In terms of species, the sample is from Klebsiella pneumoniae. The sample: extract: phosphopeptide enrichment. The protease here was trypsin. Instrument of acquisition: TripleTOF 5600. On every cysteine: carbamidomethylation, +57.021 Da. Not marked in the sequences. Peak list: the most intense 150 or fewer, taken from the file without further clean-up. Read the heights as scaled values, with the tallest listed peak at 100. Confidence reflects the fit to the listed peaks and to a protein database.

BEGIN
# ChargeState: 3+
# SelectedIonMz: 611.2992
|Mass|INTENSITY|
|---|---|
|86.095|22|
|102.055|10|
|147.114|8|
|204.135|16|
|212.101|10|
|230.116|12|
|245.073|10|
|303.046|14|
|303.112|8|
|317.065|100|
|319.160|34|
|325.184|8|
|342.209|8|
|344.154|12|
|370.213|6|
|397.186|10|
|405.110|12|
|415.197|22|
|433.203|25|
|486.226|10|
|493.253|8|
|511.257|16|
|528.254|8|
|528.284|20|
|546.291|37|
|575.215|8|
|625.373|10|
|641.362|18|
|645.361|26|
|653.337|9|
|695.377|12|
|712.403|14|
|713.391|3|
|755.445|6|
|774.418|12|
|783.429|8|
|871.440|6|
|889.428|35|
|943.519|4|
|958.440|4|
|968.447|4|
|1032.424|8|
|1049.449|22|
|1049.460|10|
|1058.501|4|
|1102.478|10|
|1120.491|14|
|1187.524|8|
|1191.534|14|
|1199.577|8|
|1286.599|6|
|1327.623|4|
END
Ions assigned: 147.114 (y1), 204.135 (y2), 319.160 (y3), 433.203 (y4), 546.291 (y5), 645.361 (y6), 889.428 (y8), 1049.460 (y9), 1120.491 (y10), 1191.534 (y11), 230.116 (b3), 344.154 (b4), 415.197 (b5), 528.284 (b6), 641.362 (b7), 712.403 (b8), 783.429 (b9), 1058.501 (b11), 1187.524 (b12), 1286.599 (b13), 1032.424 (y9-NH3), 1102.478 (y10-H2O), 212.101 (b3-H2O), 397.186 (b5-H2O), 511.257 (b6-NH3), 695.377 (b8-NH3), 755.445 (a9), 303.112 (internal AAC), 405.110 (internal CDE), 86.095 (immonium L/I), 102.055 (immonium E)
Suggested sequence: SAANAIIAACDEVLNN[Deamidated]GK - 98%
Formula: C75H126N22O29S
Bonds covered: 15 of 17
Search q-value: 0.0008
Residues whose order the peaks leave open: S1-A3